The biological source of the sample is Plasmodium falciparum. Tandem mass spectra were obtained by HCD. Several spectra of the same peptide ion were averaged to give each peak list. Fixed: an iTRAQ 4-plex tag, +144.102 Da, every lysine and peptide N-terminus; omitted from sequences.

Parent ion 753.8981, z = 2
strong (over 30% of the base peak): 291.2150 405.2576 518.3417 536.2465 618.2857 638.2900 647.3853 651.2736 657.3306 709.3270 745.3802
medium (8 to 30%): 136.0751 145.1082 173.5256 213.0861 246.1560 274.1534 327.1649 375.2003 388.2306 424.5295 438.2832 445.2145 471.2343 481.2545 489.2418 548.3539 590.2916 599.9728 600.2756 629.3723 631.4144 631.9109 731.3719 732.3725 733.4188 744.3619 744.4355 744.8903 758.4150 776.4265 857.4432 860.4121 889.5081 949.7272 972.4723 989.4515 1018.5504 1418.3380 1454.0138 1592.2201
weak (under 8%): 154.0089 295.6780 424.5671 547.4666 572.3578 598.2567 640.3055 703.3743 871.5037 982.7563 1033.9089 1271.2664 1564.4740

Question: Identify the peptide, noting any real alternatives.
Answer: ETNELEELNK (0.99)

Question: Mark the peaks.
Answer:
* 145.1082 = intact tag
* 246.1560 = a1
* 274.1534 = b1
* 291.2150 = y1
* 375.2003 = b2
* 388.2306 = y2-NH3
* 405.2576 = y2
* 471.2343 = b3-H2O
* 489.2418 = b3
* 518.3417 = y3
* 590.2916 = a4
* 600.2756 = b4-H2O
* 618.2857 = b4
* 629.3723 = y4-H2O
* 647.3853 = y4
* 703.3743 = a5
* 731.3719 = b5
* 744.8903 = precursor-H2O(2+)
* 745.3802 = precursor-NH3(2+)
* 758.4150 = y5-H2O
* 776.4265 = y5
* 860.4121 = b6
* 871.5037 = y6-H2O
* 889.5081 = y6
* 989.4515 = b7
* 1018.5504 = y7